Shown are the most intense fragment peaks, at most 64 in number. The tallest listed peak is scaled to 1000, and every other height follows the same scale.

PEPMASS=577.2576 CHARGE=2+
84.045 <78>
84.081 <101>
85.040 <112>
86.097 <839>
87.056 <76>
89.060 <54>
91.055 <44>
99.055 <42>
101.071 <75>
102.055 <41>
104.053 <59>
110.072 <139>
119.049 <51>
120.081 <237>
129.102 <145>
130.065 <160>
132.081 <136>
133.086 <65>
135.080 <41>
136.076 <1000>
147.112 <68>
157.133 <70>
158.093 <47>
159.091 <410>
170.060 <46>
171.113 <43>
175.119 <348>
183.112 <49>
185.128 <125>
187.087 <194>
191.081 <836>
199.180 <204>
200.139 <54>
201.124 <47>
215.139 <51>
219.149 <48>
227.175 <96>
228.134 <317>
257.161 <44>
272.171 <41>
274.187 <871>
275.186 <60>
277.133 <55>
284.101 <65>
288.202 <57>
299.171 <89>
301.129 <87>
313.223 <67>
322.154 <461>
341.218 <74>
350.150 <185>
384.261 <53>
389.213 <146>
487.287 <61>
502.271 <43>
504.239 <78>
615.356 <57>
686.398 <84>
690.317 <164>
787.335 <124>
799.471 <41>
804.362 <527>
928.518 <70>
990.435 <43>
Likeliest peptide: YWNWDDVR
Estimated confidence: high, 99%
Modifications: none | Matched intensity: 45% | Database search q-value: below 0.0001 | Measured neutral mass: 1152.501 Da | Order not fixed by the main ion series: none
Fragment ions: 87.056 = imm(N) | 136.076 = imm(Y) | 158.093 = y1-NH3 | 159.091 = imm(W) | 175.119 = y1 | 257.161 = y2-NH3 | 274.187 = y2 | 301.129 = int WN | 322.154 = a2 | 350.150 = b2 | 389.213 = y3 | 504.239 = y4 | 690.317 = y5 | 787.335 = y6-NH3 | 804.362 = y6 | 990.435 = y7

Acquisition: Enzyme: trypsin. Instrument = Q Exactive.